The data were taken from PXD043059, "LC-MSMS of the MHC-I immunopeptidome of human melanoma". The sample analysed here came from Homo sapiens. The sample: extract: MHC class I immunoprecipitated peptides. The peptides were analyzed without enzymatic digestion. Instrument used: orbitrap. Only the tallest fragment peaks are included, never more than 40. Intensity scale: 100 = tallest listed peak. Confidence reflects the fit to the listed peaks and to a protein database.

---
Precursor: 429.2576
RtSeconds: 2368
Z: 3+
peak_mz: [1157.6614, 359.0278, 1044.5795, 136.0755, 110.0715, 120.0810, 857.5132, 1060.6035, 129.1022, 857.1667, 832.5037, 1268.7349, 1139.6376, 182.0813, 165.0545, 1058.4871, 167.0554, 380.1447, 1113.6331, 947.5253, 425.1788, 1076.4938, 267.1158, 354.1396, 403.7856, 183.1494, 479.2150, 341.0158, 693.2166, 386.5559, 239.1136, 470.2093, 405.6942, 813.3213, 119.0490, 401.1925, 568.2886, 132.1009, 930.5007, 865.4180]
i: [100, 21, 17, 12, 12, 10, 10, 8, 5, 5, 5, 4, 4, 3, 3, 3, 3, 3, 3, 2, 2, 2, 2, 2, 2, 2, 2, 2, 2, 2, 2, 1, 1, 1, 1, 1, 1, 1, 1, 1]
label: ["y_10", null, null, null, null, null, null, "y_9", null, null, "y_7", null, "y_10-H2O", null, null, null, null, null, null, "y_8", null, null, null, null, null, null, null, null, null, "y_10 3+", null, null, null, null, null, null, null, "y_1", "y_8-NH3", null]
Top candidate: KPIDRVTRSTL (99%)
Molecular formula: C55H100N18O17; Calculated monoisotopic mass: 1284.7514 Da; Error: -0.3 ppm; Matched intensity: 46%; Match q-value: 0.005; Protein match: Active breakpoint cluster region-related protein (ABR, Q12979); Residues: 238-248; Protein's organism: Homo sapiens; Order taken from the database: R5-T10